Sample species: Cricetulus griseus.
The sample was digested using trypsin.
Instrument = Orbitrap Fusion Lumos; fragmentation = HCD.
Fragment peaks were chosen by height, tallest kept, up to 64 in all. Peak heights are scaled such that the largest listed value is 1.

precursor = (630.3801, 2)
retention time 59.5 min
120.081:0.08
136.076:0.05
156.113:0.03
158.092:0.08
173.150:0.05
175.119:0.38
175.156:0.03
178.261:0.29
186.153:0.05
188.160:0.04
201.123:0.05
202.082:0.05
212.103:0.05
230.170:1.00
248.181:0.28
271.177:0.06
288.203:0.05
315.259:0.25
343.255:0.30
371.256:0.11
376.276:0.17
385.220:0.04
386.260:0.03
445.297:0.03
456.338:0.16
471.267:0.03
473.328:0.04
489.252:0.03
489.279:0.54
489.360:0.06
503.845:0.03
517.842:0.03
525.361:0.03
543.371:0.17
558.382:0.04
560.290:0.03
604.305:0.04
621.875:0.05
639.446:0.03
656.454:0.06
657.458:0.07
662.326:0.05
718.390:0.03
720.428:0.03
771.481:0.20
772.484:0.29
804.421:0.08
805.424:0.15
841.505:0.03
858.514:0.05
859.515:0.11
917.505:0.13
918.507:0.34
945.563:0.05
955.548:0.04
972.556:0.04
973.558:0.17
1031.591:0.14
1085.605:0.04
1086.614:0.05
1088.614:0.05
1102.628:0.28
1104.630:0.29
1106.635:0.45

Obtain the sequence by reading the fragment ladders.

Since the precursor at m/z 630.3801 has charge 2+, its neutral mass is 1258.746 Da.

y ladder as read from the C-terminus, with water plus a proton (19.018) as the base:
y1 175.119: +156.101 = R
y2 288.203: +113.084 = L/I
y4 489.279: +201.076 = possibly N + S (order not shown)
y5 604.305: +115.026 = D
y7 804.421: +200.116 = possibly L/I + S, or T + V (order not shown)
y8 917.505: +113.084 = L/I
Step from the final y ion to the whole peptide (MH+): 342.25 = L/I with the terminal +229.16

The b series goes from the N-terminus, and its starting value is a proton (1.007):
b1 343.255: +342.248 = L/I with the terminal +229.16
b2 456.338: +113.083 = L/I
b3 543.371: +87.033 = S
b4 656.454: +113.083 = L/I
b5 771.481: +115.027 = D
b6 858.514: +87.033 = S
b7 972.556: +114.042 = N
Spacing between the final b ion and MH+ minus water: 269.19 = possibly L/I + R (order not shown)

The spectrum matches [+229.1629]-ILSIDSNLR, whose calculated mass is 1258.745 Da. Telling L from I takes more than these masses.

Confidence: very high
Fragment matches:
175.119 → y(1)
288.203 → y(2)
489.279 → y(4)
604.305 → y(5)
804.421 → y(7)
917.505 → y(8)
343.255 → b(1)
456.338 → b(2)
543.371 → b(3)
656.454 → b(4)
771.481 → b(5)
858.514 → b(6)
972.556 → b(7)
158.092 → y(1)-NH3
271.177 → y(2)-NH3
385.220 → y(3)-NH3
471.267 → y(4)-H2O
525.361 → b(3)-H2O
315.259 → a(1)
230.170 → whole tag